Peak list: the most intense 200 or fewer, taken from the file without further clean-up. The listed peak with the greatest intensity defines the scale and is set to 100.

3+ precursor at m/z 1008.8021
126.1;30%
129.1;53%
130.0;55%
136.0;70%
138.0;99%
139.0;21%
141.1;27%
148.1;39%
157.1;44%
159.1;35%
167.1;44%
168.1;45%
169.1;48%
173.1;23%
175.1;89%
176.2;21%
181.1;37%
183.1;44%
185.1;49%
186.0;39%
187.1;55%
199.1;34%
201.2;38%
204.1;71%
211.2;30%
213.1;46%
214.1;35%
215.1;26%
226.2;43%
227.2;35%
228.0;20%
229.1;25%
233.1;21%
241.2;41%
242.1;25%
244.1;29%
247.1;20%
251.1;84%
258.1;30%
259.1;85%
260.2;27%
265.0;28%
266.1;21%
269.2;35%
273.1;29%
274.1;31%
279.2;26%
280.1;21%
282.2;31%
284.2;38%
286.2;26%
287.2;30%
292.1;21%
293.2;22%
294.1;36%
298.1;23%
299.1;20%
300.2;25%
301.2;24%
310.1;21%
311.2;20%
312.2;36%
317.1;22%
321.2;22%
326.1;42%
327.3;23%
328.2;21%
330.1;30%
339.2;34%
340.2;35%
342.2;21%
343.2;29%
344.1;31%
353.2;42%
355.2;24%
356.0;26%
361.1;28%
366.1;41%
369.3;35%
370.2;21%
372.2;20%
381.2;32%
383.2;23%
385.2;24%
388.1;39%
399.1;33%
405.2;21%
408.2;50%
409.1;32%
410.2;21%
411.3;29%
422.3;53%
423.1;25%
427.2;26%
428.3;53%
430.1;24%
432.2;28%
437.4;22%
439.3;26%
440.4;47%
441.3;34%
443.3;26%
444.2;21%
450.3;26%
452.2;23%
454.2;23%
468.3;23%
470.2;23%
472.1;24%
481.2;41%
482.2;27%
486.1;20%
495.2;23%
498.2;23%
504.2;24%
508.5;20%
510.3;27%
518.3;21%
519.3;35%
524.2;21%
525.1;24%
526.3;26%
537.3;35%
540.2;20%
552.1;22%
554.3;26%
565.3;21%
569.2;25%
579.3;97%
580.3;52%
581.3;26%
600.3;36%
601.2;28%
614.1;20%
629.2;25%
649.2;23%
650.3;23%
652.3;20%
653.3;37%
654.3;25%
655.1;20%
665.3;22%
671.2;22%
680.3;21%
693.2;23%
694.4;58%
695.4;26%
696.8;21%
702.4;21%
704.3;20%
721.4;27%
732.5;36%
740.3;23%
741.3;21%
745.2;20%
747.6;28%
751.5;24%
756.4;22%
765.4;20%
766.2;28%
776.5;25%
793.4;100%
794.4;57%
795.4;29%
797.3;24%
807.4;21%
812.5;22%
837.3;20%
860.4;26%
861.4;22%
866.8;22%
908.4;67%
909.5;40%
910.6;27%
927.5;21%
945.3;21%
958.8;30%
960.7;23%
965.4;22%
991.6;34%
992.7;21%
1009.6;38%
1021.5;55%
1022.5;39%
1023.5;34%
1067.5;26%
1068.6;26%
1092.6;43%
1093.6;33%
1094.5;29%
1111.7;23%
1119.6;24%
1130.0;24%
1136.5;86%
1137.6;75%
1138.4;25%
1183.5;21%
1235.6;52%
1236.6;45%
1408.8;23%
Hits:
#1 KPIT(+79.97)PDLLMTPSDQGDVDLDVDFAADR [95%]
Molecular formula: C127H203N32O49PS; Calculated monoisotopic mass: 3023.3835 Da; Mass error: +0.3 ppm; Residues whose order the peaks leave open: K1-P2, I3-D16, A25-D26
Annotated peaks: [(175.1, "y1"), (361.1, "y3"), (432.2, "y4"), (579.3, "y5"), (694.4, "y6"), (793.4, "y7"), (908.4, "y8"), (1021.5, "y9"), (1136.5, "y10"), (1235.6, "y11"), (226.2, "b2"), (343.2, "y3-H2O"), (321.2, "b3-H2O"), (422.3, "b4-H3PO4"), (991.6, "b9-H3PO4"), (1067.5, "b20-H3PO4^2+"), (704.3, "y13^2+ or a6"), (695.4, "y6 13C"), (794.4, "y7 13C"), (909.5, "y8 13C"), (992.7, "b9-H3PO4 13C"), (1022.5, "y9 13C"), (1137.6, "y10 13C"), (1236.6, "y11 13C")]

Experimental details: The sample was prepared from Mus musculus. Measured on Orbitrap Fusion Lumos. MS2 resolution: low (0.5 m/z tolerance).